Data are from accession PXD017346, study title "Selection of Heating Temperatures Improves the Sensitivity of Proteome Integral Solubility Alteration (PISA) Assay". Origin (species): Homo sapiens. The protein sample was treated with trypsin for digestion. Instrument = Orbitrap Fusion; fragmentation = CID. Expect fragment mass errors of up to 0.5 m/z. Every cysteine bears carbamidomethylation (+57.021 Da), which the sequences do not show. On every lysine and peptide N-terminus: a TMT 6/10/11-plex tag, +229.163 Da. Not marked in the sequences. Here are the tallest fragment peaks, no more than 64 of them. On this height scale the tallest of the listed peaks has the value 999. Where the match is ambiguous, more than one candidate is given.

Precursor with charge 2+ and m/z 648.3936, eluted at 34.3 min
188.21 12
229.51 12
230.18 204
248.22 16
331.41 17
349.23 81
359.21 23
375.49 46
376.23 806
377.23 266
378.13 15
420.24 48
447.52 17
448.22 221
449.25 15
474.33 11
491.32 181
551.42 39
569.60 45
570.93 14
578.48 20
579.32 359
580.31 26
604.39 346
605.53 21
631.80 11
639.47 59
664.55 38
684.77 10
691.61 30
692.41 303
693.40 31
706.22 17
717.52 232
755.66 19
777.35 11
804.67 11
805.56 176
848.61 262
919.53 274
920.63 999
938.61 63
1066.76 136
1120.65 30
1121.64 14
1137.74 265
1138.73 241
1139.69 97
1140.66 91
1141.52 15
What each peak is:
  349.23 a1
  376.23 y1
  377.23 b1
  378.13 b1 isotope
  420.24 a2
  448.22 b2
  449.25 b2 isotope
  491.32 y2
  551.42 a3
  579.32 b3
  580.31 b3 isotope
  604.39 y3
  605.53 y3 isotope
  639.47 precursor-H2O²⁺
  664.55 a4
  692.41 b4
  693.40 b4 isotope
  717.52 y4
  805.56 b5
  848.61 y5
  919.53 y6
  920.63 b6
Peptide: FAMIIDK [confident, 99%]
Calculated mass: 1294.7725 Da | Explained intensity: 76% | Cleavages seen: 6 of 6 | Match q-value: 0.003 | Neutral mass: 1294.773 Da | Order taken from the database: none